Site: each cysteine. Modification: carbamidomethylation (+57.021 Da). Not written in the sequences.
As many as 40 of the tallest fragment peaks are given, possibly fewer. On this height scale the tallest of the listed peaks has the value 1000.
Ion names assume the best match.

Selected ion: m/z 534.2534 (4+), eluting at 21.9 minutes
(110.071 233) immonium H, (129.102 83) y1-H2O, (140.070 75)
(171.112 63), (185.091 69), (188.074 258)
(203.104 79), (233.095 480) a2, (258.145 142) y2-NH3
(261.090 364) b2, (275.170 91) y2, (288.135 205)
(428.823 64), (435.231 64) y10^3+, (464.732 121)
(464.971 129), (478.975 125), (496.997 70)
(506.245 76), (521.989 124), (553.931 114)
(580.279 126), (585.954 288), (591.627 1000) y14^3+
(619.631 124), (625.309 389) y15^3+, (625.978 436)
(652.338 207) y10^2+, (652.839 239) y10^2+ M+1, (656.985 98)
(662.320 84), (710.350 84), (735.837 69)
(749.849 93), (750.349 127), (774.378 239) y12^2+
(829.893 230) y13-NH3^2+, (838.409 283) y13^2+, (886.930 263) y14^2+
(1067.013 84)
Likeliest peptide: METPQEDHLRGQHYHQK [0.90]
Molecular formula: C90H136N30O29S | Calculated mass: 2132.9810 Da | Mass error: +1.6 ppm | Share of listed intensity explained: 57% | Bonds covered: 6 of 16 | Organism: Homo sapiens

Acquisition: The sample analysed here came from Homo sapiens. Protein cleavage by trypsin. These are HCD spectra.